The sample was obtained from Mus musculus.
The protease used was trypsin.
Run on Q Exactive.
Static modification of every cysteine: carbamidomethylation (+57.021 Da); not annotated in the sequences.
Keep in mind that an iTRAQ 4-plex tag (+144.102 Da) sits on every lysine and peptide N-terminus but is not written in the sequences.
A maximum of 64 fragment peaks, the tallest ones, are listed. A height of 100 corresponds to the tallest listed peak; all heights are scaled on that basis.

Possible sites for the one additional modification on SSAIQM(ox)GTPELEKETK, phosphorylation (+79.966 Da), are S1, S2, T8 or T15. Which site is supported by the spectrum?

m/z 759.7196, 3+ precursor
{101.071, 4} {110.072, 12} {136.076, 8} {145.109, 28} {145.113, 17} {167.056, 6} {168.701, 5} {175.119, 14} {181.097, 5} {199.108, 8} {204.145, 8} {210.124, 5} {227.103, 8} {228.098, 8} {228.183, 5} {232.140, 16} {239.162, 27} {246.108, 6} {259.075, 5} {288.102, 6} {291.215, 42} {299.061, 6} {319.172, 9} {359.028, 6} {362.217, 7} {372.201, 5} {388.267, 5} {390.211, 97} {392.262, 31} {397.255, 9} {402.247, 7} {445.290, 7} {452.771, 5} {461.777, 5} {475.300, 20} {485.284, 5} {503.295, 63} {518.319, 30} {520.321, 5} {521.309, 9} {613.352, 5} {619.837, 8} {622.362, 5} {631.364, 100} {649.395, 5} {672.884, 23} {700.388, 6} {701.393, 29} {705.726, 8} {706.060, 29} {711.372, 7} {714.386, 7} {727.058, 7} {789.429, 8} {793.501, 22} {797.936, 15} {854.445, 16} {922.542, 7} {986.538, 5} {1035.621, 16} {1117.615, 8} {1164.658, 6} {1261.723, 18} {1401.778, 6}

Site: T8. Peptide: SSAIQM(ox)GT(ph)PELEKETK. Evidence: b(2) at 319.172 and b(3) at 390.211. Fits T8. Does not fit S2. When tested against b(1) at 232.140, b(2) at 319.172 and b(3) at 390.211, the placement at T8 holds and the placement at S1 does not. For y(2) at 392.262, y(6)++ at 518.319 and y(4) at 793.501, T8 gives a match and placement on T15 gives none.

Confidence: confident
Peak labels:
  291.215 y(1)
  392.262 y(2)
  521.309 y(3)
  793.501 y(4)
  397.255 y(4)++
  922.542 y(5)
  461.777 y(5)++
  1035.621 y(6)
  518.319 y(6)++
  1164.658 y(7)
  1261.723 y(8)
  232.140 b(1)
  319.172 b(2)
  390.211 b(3)
  503.295 b(4)
  452.771 y(5)-H2O++
  622.362 y(8)-H2O++
  672.884 y(9)-H3PO4++
  1401.778 y(10)-H3PO4
  701.393 y(10)-H3PO4++
  372.201 b(3)-H2O
  485.284 b(4)-H2O
  714.386 b(6)-CH4SO
  204.145 a(1)
  362.217 a(3)
  475.300 a(4)
  727.058 parent-H3PO4+++
  199.108 int PE-CO
  227.103 int PE
  402.247 int EK
  101.071 imm Q
  145.109 whole tag